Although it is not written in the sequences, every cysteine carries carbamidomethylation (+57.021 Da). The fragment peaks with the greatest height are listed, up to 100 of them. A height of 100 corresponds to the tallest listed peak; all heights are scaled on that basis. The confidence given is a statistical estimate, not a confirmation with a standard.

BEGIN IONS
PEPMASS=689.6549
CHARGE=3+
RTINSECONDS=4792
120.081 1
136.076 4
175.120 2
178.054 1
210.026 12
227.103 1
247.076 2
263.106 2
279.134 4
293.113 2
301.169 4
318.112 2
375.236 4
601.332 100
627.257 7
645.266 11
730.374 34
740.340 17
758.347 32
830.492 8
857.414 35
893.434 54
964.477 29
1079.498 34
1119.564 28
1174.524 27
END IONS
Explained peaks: 120.081 -> imm F, 136.076 -> imm Y, 175.120 -> y1, 227.103 -> int. EP, 247.076 -> int. MD, 263.106 -> b2, 293.113 -> int. YE, 301.169 -> y5²⁺, 318.112 -> int. MDA, 375.236 -> y3, 601.332 -> y5, 627.257 -> b6-H2O, 645.266 -> b6, 730.374 -> y6, 740.340 -> b7-H2O, 758.347 -> b7, 857.414 -> b8, 893.434 -> y7, 964.477 -> y8, 1079.498 -> y9, 1174.524 -> b11
Possible peptides:
- FDHSGTLVMDAYEPEISR (near certain)
Chemical formula: C90H135N23O31S | Monoisotopic mass: 2065.9415 Da | Matched intensity: 88% | Cleavages seen: 11 of 17 | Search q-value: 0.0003 | From protein: Signal peptidase complex subunit 2 (SPCS2, Q15005) | Residues: 197-214 | Taxon: Homo sapiens | Precursor neutral mass: 2065.943 Da | Peptide ends: one end was not made by the enzyme

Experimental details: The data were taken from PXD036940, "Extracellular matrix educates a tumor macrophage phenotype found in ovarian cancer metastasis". Source species: Homo sapiens. The proteins had been digested by trypsin. The instrument used was Q Exactive.